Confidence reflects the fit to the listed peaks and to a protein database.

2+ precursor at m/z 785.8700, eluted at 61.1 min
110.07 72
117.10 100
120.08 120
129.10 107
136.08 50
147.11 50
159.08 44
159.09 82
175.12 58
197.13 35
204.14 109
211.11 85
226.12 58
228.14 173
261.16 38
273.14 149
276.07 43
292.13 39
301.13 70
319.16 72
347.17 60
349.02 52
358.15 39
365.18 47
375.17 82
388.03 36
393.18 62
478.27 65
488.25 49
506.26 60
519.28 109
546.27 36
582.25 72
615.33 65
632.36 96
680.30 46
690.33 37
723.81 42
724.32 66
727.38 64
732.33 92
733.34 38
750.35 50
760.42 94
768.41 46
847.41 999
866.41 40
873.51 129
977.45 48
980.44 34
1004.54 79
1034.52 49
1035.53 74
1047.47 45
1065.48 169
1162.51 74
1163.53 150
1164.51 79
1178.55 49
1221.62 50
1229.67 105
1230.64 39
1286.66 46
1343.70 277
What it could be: {"TGSFLW[Dioxidation]PGFGENAR": "90%"}
PTMs: dioxidation on W6; Chemical formula: C71H99N19O22; Calculated mass: 1569.7212 Da; Precursor error: +2.7 ppm; Matched intensity: 39%; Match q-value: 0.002; From protein: phosphoenolpyruvate carboxykinase (GTP) (pck2, Q6P3H6); Observed mass: 1569.725 Da; Residues whose order the peaks leave open: T1-G2, S3-F4, G8-F9, G10-A13
What each peak is: 120.08 imm(F), 159.08 b2, 159.09 imm(W), 175.12 y1, 292.13 internal-GSF, 365.18 a4, 375.17 b4-H2O, 393.18 b4, 478.27 a5, 488.25 b5-H2O, 506.26 b5, 546.27 y5, 724.32 b6, 733.34 y7-NH3, 750.35 y7, 847.41 y8, 1047.47 y9-H2O, 1065.48 y9, 1178.55 y10

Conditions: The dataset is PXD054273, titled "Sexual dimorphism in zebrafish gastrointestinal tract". Taxon: Danio rerio. Cleavage enzyme: trypsin. Instrument = Q Exactive HF; fragmentation = HCD.